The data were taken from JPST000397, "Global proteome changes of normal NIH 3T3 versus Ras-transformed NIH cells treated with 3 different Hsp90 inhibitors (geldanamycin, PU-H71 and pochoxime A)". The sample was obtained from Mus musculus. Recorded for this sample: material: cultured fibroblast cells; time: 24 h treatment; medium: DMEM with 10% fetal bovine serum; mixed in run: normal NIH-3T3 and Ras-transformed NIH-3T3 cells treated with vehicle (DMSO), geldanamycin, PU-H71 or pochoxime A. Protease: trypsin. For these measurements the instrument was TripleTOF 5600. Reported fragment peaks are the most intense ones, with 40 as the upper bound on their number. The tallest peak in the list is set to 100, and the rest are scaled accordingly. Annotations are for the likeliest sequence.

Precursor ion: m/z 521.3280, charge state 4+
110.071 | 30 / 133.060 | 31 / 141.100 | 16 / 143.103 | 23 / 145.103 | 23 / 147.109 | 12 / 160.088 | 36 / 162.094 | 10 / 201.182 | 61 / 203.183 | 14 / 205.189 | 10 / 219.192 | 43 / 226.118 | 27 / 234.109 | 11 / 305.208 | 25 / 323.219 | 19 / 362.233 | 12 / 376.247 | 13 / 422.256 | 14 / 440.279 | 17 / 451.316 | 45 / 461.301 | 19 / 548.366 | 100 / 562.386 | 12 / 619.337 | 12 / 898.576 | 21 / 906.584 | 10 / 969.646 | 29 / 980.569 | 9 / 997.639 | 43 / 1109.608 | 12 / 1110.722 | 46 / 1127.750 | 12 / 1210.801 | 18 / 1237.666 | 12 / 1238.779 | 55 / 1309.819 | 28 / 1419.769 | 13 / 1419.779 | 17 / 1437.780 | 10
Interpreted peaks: 362.233 [b1] | 451.316 [y1] | 461.301 [b2] | 548.366 [y2] | 898.576 [b6] | 969.646 [a7] | 997.639 [b7] | 1110.722 [b8] | 1238.779 [b9] | 1309.819 [b10]
Leading candidate: (itraq8)-GVLRPAVLQAPQPK(itraq8) - 0.99
Theoretical neutral mass: 2081.2935 Da; Precursor error: -5.1 ppm; Bond coverage: 9 of 13; From protein: Ran-binding protein 3 (Ranbp3, Q9CT10); Location: 97-110; Observed mass: 2081.283 Da